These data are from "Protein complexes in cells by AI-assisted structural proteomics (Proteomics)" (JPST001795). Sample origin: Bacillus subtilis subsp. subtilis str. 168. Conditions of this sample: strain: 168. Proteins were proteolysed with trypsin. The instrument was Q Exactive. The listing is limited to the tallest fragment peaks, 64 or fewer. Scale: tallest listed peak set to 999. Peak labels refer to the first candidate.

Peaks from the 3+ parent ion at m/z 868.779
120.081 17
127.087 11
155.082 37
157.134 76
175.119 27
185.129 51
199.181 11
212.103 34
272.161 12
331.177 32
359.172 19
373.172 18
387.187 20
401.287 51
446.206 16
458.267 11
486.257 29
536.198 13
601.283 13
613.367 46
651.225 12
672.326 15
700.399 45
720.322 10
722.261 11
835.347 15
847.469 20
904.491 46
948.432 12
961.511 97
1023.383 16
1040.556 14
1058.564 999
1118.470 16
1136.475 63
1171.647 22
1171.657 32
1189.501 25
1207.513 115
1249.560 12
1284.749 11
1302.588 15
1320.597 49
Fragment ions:
m/z 120.081: imm. F
m/z 127.087: internal-PG-CO
m/z 155.082: internal-PG
m/z 157.134: a2
m/z 175.119: y1
m/z 185.129: b2
m/z 212.103: internal-PGG
m/z 272.161: b3
m/z 359.172: internal-PGGF
m/z 373.172: internal-VDAS
m/z 387.187: b4
m/z 401.287: y3
m/z 446.206: internal-PGGFS
m/z 486.257: b5
m/z 601.283: b6
m/z 613.367: y5
m/z 672.326: b7
m/z 700.399: y6
m/z 847.469: y7
m/z 904.491: y8
m/z 961.511: y9
m/z 1040.556: y10-H2O
m/z 1058.564: y10
m/z 1118.470: b11-H2O
m/z 1136.475: b11
m/z 1171.647: y11
m/z 1189.501: b12-H2O
m/z 1207.513: b12
m/z 1302.588: b13-H2O
m/z 1320.597: b13
What it could be:
1. AISDVDASDFDALLIPGGFSPDLLR (prob. 99%)
Modifications: none
Theoretical neutral mass: 2603.3119 Da
Share of listed intensity explained: 91%
Precursor neutral mass: 2603.315 Da